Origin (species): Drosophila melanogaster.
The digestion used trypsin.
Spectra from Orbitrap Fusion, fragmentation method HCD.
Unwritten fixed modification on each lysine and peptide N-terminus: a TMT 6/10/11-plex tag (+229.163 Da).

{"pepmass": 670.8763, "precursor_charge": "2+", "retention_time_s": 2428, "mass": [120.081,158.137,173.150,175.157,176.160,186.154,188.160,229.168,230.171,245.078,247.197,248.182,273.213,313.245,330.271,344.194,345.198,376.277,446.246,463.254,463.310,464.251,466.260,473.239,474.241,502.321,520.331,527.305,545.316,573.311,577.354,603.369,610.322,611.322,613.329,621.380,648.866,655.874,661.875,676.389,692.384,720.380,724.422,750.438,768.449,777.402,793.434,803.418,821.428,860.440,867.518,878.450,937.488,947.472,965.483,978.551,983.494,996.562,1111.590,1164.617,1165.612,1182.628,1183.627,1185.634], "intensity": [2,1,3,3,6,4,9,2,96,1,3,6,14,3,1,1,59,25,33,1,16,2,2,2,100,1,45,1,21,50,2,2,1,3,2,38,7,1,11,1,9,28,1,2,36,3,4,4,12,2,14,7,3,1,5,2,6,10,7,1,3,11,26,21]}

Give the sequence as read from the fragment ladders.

Precursor record: m/z 670.8763 | charge 2+ | neutral mass 1339.738 Da.

y ions, from the C-terminus, starting at water plus a proton (19.018):
y1 376.277: +357.259 = K(+229.16)
y2 463.310: +87.033 = S
y3 520.331: +57.021 = G
y4 621.380: +101.049 = T
y5 768.449: +147.069 = F
y6 867.518: +99.069 = V
y7 996.562: +129.044 = E
Whole peptide (MH+) minus the last y ion: 344.18 = D with the terminal +229.16

b ladder, read from the N-terminal end, beginning with a proton (1.007):
b1 345.198: +344.191 = D with the terminal +229.16
b2 474.241: +129.043 = E
b3 573.311: +99.070 = V
b4 720.380: +147.069 = F
b5 821.428: +101.048 = T
b6 878.450: +57.022 = G
b7 965.483: +87.033 = S
What remains between the final b ion and the whole peptide (MH+, less water)? 357.25 = K(+229.16)

The peptide in the match is DEVFTGSK, at 1339.739 Da by calculation.

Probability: 0.99
Identified fragments:
120.081 imm F
230.171 intact tag
345.198 b1
376.277 y1
446.246 a2
463.310 y2
474.241 b2
502.321 y3-H2O
520.331 y3
545.316 a3
573.311 b3
603.369 y4-H2O
621.380 y4
661.875 parent-H2O(2+)
692.384 a4
720.380 b4
750.438 y5-H2O
768.449 y5
793.434 a5
803.418 b5-H2O
821.428 b5
860.440 b6-H2O
867.518 y6
878.450 b6
937.488 a7
947.472 b7-H2O
965.483 b7
978.551 y7-H2O
996.562 y7